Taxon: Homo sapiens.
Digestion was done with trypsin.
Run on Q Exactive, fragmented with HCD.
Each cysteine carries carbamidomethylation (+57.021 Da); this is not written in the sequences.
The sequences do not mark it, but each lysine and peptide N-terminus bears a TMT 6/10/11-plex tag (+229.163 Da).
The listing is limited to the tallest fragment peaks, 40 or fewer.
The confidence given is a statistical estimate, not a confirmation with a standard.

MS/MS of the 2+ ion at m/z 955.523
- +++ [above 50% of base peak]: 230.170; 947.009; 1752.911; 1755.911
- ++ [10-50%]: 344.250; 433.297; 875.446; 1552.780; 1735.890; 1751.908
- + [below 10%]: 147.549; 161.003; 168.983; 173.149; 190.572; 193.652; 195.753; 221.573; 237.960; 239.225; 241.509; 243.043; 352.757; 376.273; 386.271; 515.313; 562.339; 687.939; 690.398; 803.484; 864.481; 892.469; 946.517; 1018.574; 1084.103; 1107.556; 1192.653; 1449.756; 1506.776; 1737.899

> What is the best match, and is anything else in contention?
REFTESQLQEGK
Posterior probability: 99%

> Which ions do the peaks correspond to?
230.170 -> intact tag; 376.273 -> y1; 386.271 -> b1; 433.297 -> y2; 515.313 -> b2; 562.339 -> y3; 690.398 -> y4; 803.484 -> y5; 864.481 -> a5; 875.446 -> b5-NH3; 892.469 -> b5; 946.517 -> prec-H2O++; 947.009 -> prec-NH3++; 1018.574 -> y7; 1107.556 -> b7; 1506.776 -> y11-H2O

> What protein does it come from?
Transgelin (TAGLN, Q01995), residues 161 to 172.

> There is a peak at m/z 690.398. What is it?
What appears at m/z 690.398 is y4, namely the last 4 residues (QEGK), charge 1+.

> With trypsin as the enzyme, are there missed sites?
1; cleavage was missed after R1.

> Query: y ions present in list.
y1, y2, y3, y4, y5 and y7.